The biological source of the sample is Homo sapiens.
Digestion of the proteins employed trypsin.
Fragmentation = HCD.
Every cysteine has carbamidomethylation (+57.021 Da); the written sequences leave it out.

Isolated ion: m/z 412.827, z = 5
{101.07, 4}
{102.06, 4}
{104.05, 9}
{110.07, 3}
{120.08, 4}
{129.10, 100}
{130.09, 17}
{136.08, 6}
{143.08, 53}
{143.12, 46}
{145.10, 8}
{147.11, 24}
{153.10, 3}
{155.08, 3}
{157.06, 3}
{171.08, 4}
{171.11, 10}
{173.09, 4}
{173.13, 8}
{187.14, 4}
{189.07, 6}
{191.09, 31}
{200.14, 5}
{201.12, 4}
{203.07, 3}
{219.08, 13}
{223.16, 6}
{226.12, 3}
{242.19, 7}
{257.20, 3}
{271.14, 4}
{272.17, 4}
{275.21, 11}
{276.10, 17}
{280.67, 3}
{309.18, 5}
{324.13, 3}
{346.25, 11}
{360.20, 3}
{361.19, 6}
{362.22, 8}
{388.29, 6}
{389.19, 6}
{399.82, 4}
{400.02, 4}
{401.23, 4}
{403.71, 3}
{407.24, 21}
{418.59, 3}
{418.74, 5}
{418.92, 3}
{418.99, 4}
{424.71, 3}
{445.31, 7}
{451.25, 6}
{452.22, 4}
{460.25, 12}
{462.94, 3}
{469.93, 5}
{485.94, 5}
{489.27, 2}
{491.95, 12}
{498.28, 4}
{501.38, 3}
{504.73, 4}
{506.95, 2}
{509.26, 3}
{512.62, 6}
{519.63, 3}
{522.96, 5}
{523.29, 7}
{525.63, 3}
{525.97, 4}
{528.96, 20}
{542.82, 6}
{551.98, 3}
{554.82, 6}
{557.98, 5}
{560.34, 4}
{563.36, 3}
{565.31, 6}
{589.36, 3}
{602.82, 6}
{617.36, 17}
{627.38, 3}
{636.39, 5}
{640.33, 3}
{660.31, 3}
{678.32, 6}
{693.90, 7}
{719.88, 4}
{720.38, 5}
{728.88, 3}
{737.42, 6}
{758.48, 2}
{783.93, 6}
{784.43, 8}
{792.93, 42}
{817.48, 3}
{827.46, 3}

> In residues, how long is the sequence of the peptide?
18 residues.

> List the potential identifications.
SMGLPTSDEQKKQEILKK [very high, 99%]

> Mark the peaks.
147.11: y1, 275.21: y2, 388.29: y3, 501.38: y4, 758.48: y6, 636.39: y10++, 693.90: y11++, 462.94: y11+++, 737.42: y12++, 491.95: y12+++, 525.63: y13+++, 557.98: y14+++, 219.08: b2, 276.10: b3, 389.19: b4, 129.10: y1-H2O, 130.09: y1-NH3, 257.20: y2-H2O, 563.36: y9-NH3++, 627.38: y10-H2O++, 827.46: y14-H2O++, 191.09: a2, 361.19: a4, 101.07: Imm-Q, 102.06: Imm-E, 104.05: Imm-M, 525.97: y13+++ iso1
Another precursor seems to contribute: IKGEHPGLSIGDVAKK (4+), giving 242.19: b2, 346.25: y3, 445.31: y4, 560.34: y5, 565.31: b5, 617.36: y6, 817.48: y8